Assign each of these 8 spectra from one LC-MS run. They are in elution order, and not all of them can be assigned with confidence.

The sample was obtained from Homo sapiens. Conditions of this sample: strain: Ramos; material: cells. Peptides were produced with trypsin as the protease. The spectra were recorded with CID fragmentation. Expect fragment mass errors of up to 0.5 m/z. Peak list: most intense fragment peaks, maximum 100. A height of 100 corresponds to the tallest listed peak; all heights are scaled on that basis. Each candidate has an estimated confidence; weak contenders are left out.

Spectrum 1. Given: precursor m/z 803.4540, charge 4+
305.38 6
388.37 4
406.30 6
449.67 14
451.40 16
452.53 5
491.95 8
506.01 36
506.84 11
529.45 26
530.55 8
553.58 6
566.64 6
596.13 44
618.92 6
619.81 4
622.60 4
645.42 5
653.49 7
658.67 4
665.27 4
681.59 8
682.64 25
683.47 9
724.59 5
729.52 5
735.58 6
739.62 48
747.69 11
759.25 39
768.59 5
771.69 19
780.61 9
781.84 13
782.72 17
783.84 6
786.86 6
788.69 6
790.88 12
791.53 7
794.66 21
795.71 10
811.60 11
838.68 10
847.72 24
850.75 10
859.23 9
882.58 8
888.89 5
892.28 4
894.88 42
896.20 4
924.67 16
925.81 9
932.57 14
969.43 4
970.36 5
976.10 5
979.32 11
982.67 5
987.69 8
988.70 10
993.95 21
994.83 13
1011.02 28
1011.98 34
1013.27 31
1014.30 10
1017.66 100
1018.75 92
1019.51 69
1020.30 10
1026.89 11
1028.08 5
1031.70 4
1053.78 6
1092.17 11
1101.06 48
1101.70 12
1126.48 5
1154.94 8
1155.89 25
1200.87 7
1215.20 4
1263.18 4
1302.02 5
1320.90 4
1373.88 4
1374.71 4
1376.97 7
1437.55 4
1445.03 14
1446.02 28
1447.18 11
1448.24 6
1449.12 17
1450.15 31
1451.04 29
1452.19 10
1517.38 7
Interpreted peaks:
m/z 529.45: y4
m/z 596.13: y7++
m/z 759.25: y10++
m/z 859.23: y12++
m/z 987.69: y14++
m/z 1101.06: y16++
m/z 449.67: b2++
m/z 506.01: b3++
m/z 618.92: b5++
m/z 747.69: b7++
m/z 790.88: b8++
m/z 847.72: b9++
m/z 896.20: b10++
m/z 1011.02: b12++
m/z 894.88: b15+++
m/z 932.57: b16+++
m/z 838.68: b9-H2O++
m/z 982.67: a3
m/z 530.55: y4 13C
Proposed peptide: [TMTpro]-C[Carbamidomethyl]K[TMTpro]LPEQESLPNDNK[TMTpro]DILQR at M+1 (fairly high)

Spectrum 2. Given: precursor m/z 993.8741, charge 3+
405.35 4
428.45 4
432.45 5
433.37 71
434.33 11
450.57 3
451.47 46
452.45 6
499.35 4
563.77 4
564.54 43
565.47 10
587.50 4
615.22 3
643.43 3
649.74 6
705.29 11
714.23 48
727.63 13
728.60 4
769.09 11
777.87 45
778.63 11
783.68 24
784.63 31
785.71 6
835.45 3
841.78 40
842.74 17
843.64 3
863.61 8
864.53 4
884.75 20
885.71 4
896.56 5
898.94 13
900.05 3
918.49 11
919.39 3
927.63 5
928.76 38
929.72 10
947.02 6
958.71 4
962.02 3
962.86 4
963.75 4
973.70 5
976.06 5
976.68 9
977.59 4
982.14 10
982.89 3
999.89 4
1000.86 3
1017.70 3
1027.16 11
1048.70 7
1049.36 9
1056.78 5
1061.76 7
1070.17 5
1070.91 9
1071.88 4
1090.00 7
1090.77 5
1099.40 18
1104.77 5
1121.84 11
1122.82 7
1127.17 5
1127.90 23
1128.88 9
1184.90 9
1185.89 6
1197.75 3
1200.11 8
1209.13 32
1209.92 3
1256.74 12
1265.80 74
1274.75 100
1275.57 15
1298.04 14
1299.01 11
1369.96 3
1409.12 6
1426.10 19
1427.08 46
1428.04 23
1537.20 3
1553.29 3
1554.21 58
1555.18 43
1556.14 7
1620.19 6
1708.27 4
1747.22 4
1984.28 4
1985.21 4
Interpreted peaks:
m/z 451.47: y1
m/z 564.54: y2
m/z 727.63: y3
m/z 784.63: y4
m/z 841.78: y5
m/z 928.76: y6
m/z 1070.91: y8
m/z 1127.90: y9
m/z 615.22: y10++
m/z 1427.08: y12
m/z 714.23: y12++
m/z 898.94: y15++
m/z 962.86: y16++
m/z 1048.70: y18++
m/z 1099.40: y19++
m/z 433.37: b1
m/z 587.50: b3
m/z 783.68: b5
m/z 884.75: b6
m/z 1056.78: b8
m/z 1184.90: b9
m/z 1298.04: b10
m/z 1426.10: b11
m/z 1554.21: b12
m/z 777.87: b12++
m/z 705.29: y12-H2O++
m/z 982.14: b17-H2O++ or y17-H2O++
m/z 434.33: b1 13C
m/z 452.45: y1 13C
m/z 565.47: y2 13C
m/z 728.60: y3 13C
m/z 785.71: y4 13C
m/z 842.74: y5 13C
m/z 885.71: b6 13C
m/z 929.72: y6 13C
m/z 1071.88: y8 13C
m/z 1128.88: y9 13C
m/z 1185.89: b9 13C
m/z 1299.01: b10 13C
m/z 1428.04: y12 13C
Proposed peptide: [TMTpro]-QPGPVTN[Deamidated]GQLQQPTTGAASGGYIK[TMTpro] (fairly high)

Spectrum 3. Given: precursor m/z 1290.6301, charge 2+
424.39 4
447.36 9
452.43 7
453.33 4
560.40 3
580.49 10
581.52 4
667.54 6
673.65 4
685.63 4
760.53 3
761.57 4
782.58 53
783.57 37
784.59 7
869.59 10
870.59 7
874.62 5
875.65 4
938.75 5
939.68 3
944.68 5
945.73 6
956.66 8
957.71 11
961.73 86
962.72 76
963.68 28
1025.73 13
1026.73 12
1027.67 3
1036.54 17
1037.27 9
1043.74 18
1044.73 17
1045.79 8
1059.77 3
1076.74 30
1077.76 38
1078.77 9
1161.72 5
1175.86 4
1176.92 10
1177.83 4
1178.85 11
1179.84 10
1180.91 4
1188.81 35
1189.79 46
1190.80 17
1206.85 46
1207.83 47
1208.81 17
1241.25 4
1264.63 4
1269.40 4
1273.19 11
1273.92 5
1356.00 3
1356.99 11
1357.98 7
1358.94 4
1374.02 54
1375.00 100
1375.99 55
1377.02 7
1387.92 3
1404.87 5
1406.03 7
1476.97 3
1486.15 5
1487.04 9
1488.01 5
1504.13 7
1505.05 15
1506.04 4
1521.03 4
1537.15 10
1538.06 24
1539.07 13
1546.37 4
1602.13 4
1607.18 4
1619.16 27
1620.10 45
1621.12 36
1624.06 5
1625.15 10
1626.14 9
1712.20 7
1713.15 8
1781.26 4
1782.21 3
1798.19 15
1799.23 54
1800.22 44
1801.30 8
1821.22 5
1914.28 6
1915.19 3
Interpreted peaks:
m/z 447.36: y4
m/z 560.40: y5
m/z 673.65: y6
m/z 1077.76: y10
m/z 1176.92: y11
m/z 1375.00: y13
m/z 1538.06: y14
m/z 1625.15: y15
m/z 1712.20: y16
m/z 1799.23: y17
m/z 1914.28: y18
m/z 957.71: y18++
m/z 452.43: b1
m/z 580.49: b2
m/z 667.54: b3
m/z 782.58: b4
m/z 869.59: b5
m/z 956.66: b6
m/z 1043.74: b7
m/z 1206.85: b8
m/z 1404.87: b10
m/z 1504.13: b11
m/z 1619.16: b12
m/z 1821.22: b14
m/z 944.68: y9-H2O
m/z 945.73: y9-NH3
m/z 1059.77: y10-H2O
m/z 1356.99: y13-H2O
m/z 1521.03: y14-NH3
m/z 938.75: b6-H2O
m/z 1025.73: b7-H2O
m/z 1188.81: b8-H2O
m/z 1189.79: b8-NH3
m/z 1387.92: b10-NH3
m/z 1487.04: b11-NH3
m/z 1602.13: b12-NH3
m/z 1178.85: a8
m/z 581.52: b2 13C
m/z 870.59: b5 13C
m/z 1078.77: y10 13C
m/z 1177.83: y11 13C
m/z 1190.80: b8-NH3 13C
m/z 1375.99: y13 13C
m/z 1488.01: b11-NH3 13C
m/z 1539.07: y14 13C
m/z 1626.14: y15 13C
m/z 1713.15: y16 13C
m/z 1800.22: y17 13C
m/z 1915.19: y18 13C
Proposed peptide: [TMTpro]-FQSDSSSYPTVDSN[Deamidated]SLLGQSR (low); else [TMTpro]-FQSDSSSYPTVDSNSLLGQSR at M+1 (very low)

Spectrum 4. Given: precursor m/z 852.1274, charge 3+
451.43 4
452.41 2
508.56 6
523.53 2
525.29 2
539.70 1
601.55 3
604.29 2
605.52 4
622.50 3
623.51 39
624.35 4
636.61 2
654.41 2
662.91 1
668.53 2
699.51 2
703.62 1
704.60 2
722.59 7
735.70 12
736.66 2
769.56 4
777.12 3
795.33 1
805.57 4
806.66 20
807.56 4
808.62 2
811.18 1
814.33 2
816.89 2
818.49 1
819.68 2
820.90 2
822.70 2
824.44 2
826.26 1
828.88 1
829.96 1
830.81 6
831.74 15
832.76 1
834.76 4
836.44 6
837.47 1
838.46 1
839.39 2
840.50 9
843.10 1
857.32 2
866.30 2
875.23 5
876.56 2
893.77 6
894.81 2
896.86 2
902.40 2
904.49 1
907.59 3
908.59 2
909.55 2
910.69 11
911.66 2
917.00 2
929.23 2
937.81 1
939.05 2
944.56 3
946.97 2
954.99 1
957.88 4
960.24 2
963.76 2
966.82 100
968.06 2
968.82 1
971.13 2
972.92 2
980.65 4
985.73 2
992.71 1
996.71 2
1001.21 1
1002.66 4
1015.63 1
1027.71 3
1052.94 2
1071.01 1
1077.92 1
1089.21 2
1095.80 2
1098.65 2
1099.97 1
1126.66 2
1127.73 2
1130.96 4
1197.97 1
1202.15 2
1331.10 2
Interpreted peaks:
m/z 451.43: y1
m/z 508.56: y2
m/z 623.51: y3
m/z 722.59: y4
m/z 893.77: y6
m/z 980.65: y7
m/z 777.12: y12++
m/z 875.23: y14++
m/z 910.69: y15++
m/z 636.61: b3
m/z 735.70: b4
m/z 806.66: b5
m/z 1002.66: b7
m/z 1130.96: b8
m/z 601.55: b9++
m/z 831.74: b13++
m/z 966.82: b16++
m/z 605.52: y3-H2O
m/z 624.35: y3 13C
m/z 736.66: b4 13C
m/z 807.56: b5 13C
m/z 894.81: y6 13C
Proposed peptide: [TMTpro]-FALVAPVQAEEDSGNVN[Deamidated]GK[TMTpro] (fairly high)

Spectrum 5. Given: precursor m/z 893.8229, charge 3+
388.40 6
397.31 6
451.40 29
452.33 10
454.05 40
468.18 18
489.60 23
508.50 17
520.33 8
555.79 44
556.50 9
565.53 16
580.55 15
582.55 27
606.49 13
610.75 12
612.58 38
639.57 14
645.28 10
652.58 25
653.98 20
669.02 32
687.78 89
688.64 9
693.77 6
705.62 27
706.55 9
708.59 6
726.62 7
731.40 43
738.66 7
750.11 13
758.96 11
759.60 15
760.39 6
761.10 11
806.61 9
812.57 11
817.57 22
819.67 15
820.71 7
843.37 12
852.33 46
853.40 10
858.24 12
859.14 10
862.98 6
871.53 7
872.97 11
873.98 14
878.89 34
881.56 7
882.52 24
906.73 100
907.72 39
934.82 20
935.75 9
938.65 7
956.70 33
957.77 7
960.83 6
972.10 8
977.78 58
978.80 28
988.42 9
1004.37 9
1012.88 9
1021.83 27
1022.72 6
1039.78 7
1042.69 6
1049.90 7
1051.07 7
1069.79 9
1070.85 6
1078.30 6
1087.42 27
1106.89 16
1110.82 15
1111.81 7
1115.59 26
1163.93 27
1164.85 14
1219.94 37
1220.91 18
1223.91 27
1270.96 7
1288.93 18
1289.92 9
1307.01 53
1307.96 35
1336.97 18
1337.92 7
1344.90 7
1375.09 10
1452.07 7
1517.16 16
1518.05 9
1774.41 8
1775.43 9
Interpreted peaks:
m/z 451.40: y1
m/z 580.55: y2
m/z 708.59: y3
m/z 906.73: y5
m/z 454.05: y5++
m/z 977.78: y6
m/z 1163.93: y7
m/z 582.55: y7++
m/z 687.78: y9++
m/z 731.40: y10++
m/z 988.42: y15++
m/z 1087.42: y17++
m/z 606.49: b3
m/z 705.62: b4
m/z 819.67: b5
m/z 934.82: b6
m/z 1049.90: b7
m/z 1106.89: b8
m/z 1219.94: b9
m/z 610.75: b9++
m/z 1307.01: b10
m/z 653.98: b10++
m/z 1517.16: b12
m/z 758.96: b12++
m/z 852.33: b13++
m/z 960.83: y6-NH3
m/z 1078.30: y17-H2O++
m/z 645.28: b10-H2O++
m/z 693.77: b11-H2O++
m/z 750.11: b12-H2O++
m/z 843.37: b13-H2O++
m/z 878.89: b14-H2O++
m/z 489.60: y6++ or b2-H2O
m/z 452.33: y1 13C
m/z 706.55: b4 13C
m/z 820.71: b5 13C
m/z 907.72: y5 13C
m/z 935.75: b6 13C
m/z 978.80: y6 13C
m/z 1164.85: y7 13C
m/z 1220.91: b9 13C
m/z 1307.96: b10 13C
m/z 1518.05: b12 13C
Proposed peptide: [TMTpro]-TTVVNDN[Deamidated]GLSPIWAPTQEK[TMTpro] (medium); else [TMTpro]-TTVVN[Deamidated]DNGLSPIWAPTQEK[TMTpro] (very low)

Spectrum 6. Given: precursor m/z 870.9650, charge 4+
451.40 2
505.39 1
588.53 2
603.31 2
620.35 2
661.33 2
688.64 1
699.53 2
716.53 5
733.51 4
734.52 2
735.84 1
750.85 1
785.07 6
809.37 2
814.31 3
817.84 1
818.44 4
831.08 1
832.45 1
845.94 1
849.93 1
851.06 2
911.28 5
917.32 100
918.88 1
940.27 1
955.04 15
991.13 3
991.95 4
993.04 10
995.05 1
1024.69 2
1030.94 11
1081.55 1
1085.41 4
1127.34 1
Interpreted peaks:
m/z 991.13: y16++
m/z 785.07: y19+++
m/z 917.32: y23+++
m/z 993.04: y25+++
m/z 1030.94: y26+++
m/z 733.51: b6
m/z 603.31: b5-NH3
m/z 716.53: b6-NH3
m/z 734.52: b6 13C
Proposed peptide: LDYNNIPTVVFSHPPIGTVGLTEDEAIHK[TMTpro] (fairly high)

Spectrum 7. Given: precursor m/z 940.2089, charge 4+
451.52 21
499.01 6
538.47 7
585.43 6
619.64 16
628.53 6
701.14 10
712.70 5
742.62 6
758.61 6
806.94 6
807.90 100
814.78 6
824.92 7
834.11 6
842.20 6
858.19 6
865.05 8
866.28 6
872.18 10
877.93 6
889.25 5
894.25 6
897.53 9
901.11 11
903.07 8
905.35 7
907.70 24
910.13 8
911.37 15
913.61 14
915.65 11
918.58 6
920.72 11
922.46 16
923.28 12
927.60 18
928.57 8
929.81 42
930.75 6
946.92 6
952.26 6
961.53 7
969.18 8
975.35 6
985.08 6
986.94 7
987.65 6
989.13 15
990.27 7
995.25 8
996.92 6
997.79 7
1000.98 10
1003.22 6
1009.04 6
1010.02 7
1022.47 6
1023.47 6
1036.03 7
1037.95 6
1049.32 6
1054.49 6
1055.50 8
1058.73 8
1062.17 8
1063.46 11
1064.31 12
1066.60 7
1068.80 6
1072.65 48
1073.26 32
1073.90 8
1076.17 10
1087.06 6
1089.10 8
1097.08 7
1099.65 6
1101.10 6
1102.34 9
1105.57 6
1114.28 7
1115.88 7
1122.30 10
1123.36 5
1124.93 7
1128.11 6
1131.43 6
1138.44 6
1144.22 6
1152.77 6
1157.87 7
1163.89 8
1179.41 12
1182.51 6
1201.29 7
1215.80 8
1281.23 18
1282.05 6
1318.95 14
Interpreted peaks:
m/z 451.52: y1
m/z 538.47: y2
m/z 1058.73: y7
m/z 1072.65: y16++
m/z 1122.30: y17++
m/z 1179.41: y18++
m/z 807.90: b11++
m/z 913.61: b13++
Proposed peptide: [TMTpro]-VAMNYLQLYNVPDC[Carbamidomethyl]LEDIQDADC[Carbamidomethyl]SSSK[TMTpro] at M+1 (fairly high)

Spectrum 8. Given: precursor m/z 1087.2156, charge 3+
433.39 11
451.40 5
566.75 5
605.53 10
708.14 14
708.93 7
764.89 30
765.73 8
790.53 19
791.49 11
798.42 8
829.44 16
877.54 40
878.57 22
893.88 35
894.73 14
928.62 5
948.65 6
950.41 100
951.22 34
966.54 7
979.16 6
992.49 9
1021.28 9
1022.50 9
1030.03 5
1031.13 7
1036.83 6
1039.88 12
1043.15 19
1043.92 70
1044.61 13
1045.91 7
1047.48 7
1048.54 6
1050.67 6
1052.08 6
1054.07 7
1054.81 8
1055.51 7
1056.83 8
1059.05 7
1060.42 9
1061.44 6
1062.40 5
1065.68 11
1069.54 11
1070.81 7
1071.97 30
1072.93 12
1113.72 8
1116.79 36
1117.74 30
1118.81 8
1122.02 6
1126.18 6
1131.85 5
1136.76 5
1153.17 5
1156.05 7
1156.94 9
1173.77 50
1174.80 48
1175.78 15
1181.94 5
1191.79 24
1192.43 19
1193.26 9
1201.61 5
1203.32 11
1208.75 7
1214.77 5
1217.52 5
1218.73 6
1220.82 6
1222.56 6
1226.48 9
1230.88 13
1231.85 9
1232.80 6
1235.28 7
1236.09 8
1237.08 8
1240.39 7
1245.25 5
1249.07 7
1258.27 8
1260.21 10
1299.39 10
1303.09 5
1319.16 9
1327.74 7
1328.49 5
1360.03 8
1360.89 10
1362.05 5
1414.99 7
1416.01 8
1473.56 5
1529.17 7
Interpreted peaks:
m/z 790.53: y8
m/z 877.54: y9
m/z 948.65: y10
m/z 1116.79: y12
m/z 1173.77: y13
m/z 979.16: y19++
m/z 433.39: b1
m/z 1416.01: b11
m/z 893.88: b14++
m/z 950.41: b15++
m/z 1043.92: b16++
m/z 1071.97: b17++
m/z 1191.79: b20++
m/z 1235.28: b21++
m/z 1044.61: b7-NH3
m/z 1214.77: b9-NH3
m/z 1226.48: b21-H2O++
m/z 1360.89: b24-H2O++
m/z 791.49: y8 13C
m/z 878.57: y9 13C
m/z 1117.74: y12 13C
Proposed peptide: [TMTpro]-QPQ[Deamidated]SGEEAVALLEELWGPAASPDGSSATR at M+1 (low); else [TMTpro]-Q[Deamidated]PQSGEEAVALLEELWGPAASPDGSSATR at M+1 (very low)